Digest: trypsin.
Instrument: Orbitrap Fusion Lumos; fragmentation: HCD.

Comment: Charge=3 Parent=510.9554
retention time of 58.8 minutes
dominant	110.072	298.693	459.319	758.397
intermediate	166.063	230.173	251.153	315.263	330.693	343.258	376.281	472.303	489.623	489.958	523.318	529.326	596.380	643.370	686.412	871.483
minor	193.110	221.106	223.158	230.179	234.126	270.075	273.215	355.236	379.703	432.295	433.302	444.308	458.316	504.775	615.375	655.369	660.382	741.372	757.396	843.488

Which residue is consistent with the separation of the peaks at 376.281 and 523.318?
The difference is 147.037, which corresponds to methionine (M) with oxidation, residue mass 147.035.

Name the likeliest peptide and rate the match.
[+229.1629]-IEGNDIHM[+15.9949]K[+229.1629] - 99%

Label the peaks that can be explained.
110.07 (imm(H)) | 223.16 (IH-CO internal) | 230.17 (intact tag) | 251.15 (IH internal) | 298.69 (y3-CH4SO^2) | 315.26 (a1) | 330.69 (y3^2) | 343.26 (b1) | 376.28 (y1) | 444.31 (a2) | 459.32 (y2-CH4SO) | 472.30 (b2) | 489.62 (precursor-CH4SO^3) | 504.78 (b7^2) | 523.32 (y2) | 529.33 (b3) | 596.38 (y3-CH4SO) | 615.38 (a4) | 643.37 (b4) | 660.38 (y3) | 741.37 (b5-NH3) | 758.40 (b5) | 843.49 (a6) | 871.48 (b6)

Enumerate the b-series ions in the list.
b1, b2, b3, b4, b5, b6 and b7.